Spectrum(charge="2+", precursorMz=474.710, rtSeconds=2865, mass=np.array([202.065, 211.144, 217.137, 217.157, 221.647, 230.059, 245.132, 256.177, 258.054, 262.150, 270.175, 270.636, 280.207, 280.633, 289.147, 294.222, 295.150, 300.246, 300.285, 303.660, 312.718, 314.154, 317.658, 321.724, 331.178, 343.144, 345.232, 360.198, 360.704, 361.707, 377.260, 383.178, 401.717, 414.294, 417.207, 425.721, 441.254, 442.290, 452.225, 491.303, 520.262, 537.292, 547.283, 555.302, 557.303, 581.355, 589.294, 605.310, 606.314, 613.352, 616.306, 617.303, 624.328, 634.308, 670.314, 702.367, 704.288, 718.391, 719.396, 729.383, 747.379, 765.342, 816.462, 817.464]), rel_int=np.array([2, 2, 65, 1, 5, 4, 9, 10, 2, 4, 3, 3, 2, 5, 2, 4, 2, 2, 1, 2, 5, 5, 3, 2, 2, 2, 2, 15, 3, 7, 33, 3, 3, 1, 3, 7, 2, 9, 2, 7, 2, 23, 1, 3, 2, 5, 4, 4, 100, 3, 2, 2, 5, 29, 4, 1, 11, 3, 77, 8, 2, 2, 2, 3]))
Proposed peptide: MLS(ph)C(cam)PVR(+6) [99%]
Elemental formula: C29[13C]6H64N11O13PS2
Explained intensity: 65%
Cleavages seen: 4 of 6
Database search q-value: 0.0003
Species: Homo sapiens
Measured neutral mass: 947.405 Da
Stretches of unproven order: M1-L2, V6-R7
Explained peaks: 606.314 is y5-H3PO4, 719.396 is y6-H3PO4, 217.137 is a2, 377.260 is y3, 537.292 is y4, 360.198 is y6-H3PO4²⁺, 704.288 is y5, 245.132 is b2, 425.721 is precursor-H3PO4²⁺, 314.154 is b3-H3PO4, 520.262 is y4-NH3, 303.660 is y5-H3PO4²⁺, 280.207 is y2

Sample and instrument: Species sampled: Homo sapiens. Sample details: strain: Jurkat (CD22BBz CAR clone) co-incubated with NALM6; material: cells; time: 15 min co-incubation; extract: phosphopeptides (TiO2 and Fe-NTA enrichment); fraction: high pH fraction 5. Protease used: trypsin. How were the spectra acquired? On Q Exactive HF-X, using HCD.